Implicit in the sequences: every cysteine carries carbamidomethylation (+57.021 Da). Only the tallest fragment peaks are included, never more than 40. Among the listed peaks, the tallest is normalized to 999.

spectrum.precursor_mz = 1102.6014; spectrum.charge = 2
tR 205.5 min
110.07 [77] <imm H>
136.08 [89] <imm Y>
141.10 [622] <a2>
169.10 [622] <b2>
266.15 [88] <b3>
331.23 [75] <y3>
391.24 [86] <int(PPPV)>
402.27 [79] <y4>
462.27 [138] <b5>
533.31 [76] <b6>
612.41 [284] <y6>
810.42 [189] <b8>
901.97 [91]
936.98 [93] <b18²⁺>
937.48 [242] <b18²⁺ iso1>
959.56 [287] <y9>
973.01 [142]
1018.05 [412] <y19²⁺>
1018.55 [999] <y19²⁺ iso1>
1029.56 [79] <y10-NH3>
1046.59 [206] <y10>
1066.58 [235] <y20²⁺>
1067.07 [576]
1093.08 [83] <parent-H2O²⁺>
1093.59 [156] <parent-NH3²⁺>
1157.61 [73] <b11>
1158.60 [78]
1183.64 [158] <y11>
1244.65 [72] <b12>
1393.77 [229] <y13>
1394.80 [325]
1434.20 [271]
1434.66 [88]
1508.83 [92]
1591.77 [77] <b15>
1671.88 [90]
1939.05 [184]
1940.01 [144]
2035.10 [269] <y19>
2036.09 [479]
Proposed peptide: APPPVAYNPIHSPSYPLAALK via the M+1 peak
Estimated probability: 0.90
Other candidates: none found
Mods: none
Elemental formula: C105H159N25O27
Monoisotopic mass: 2202.1837 Da
Explained intensity: 70%
From protein: Synaptopodin-2 (SYNPO2, Q9UMS6)
Position in protein: 919-939
Taxon: Homo sapiens

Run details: Sample: Homo sapiens. Experimental condition: fraction: 04. The proteins underwent trypsin digestion. Peptide fragmentation: HCD.